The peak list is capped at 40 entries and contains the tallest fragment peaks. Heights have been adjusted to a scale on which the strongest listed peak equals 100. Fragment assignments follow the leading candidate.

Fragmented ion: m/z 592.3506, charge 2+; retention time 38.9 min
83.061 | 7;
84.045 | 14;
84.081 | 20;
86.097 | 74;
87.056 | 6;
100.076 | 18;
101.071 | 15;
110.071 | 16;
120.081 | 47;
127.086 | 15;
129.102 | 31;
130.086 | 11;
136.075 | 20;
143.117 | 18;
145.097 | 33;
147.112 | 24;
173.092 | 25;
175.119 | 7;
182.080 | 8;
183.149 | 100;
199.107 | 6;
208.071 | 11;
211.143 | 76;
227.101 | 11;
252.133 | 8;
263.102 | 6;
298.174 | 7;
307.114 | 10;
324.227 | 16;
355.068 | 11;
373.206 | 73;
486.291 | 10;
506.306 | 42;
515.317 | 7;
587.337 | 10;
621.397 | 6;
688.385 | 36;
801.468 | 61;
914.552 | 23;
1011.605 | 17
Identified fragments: E-H2O immonium 84.045; K-NH3 immonium 84.081; L/I immonium 86.097; y1-H2O 129.102; y1-NH3 130.086; a2 145.097; y1 147.112; b2 173.092; int. PL-CO 183.149; int. TP 199.107; int. PL 211.143; int. PE 227.101; b3-H2O 252.133; int. PLL 324.227; y3 373.206; y4 486.291; y9++ 506.306; y5 587.337; y6 688.385; y7 801.468; y8 914.552; y9 1011.605
Putative IDs:
1. ATPLLTTLPEK, probability 99%
Mods: none | Calculated monoisotopic mass: 1182.6860 Da | Mass error: +0.6 ppm | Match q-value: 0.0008 | Observed mass: 1182.687 Da | Cleavage: one end was not made by the enzyme | Residues whose order the peaks leave open: A1-T2, P9-E10

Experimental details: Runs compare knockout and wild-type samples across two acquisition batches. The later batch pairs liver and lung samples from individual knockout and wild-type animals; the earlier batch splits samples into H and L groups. Sample details: material: liver. enzyme=trypsin. Fragment ions were generated by HCD.